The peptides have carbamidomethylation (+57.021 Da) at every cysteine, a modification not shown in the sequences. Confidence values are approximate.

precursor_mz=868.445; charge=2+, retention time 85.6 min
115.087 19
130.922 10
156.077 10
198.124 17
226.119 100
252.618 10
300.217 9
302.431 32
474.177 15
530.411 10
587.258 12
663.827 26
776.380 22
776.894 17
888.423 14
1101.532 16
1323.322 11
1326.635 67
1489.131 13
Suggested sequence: ALPQPQNVTSLLGCTH, high
Modified residues: only the fixed ones | Molecular formula: C74H122N22O24S | Monoisotopic mass: 1734.8723 Da | Bonds covered: 7 of 15 | Source protein: Hemopexin (HPX, P02790) | Protein positions: 447-462 | Precursor neutral mass: 1734.875 Da | Stretches of unproven order: A1-L2, P3-Q4, P5-Q6, N7-V8, T9-L11, G13-T15
Peak labels: y1 at 156.077 | int PQ-CO at 198.124 | int PQ at 226.119 | y4 at 474.177 | y5 at 587.258 | y12(2+) at 663.827 | y14(2+) at 776.380 | y8 at 888.423 | y10 at 1101.532 | y12 at 1326.635

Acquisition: The sample was taken from Homo sapiens. Experimental condition: material: synovial fluid. Proteolysis was carried out with trypsin. The peptide ions were fragmented by HCD; the mass spectrometer was Q Exactive HF-X.